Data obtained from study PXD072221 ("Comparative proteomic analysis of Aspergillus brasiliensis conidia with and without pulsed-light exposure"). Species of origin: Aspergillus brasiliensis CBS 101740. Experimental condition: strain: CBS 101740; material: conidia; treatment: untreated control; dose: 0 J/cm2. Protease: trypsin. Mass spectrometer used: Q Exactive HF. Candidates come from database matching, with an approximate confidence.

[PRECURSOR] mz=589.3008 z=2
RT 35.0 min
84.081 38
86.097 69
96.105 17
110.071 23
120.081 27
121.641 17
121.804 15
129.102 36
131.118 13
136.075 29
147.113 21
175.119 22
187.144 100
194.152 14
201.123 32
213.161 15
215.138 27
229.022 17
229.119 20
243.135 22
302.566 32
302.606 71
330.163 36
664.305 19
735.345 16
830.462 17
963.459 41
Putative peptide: TLDLASSDEVK (99%)
Modified residues: none | Calculated monoisotopic mass: 1176.5874 Da | Precursor error: -0.3 ppm | Matched intensity: 56% | Protein: Aminopeptidase (ASPBRDRAFT_55767, A0A1L9UHS6) | Location: 758-768 | Precursor neutral mass: 1176.587 Da | Order not shown by the fragments: T1-L2, S6-V10
Assigned peaks:
187.144	a2
86.097	immonium L/I
963.459	y9
84.081	immonium K-NH3
330.163	b3
129.102	y1-H2O
201.123	int LD-CO
215.138	b2
147.113	y1
229.119	int LD
664.305	y6
735.345	y7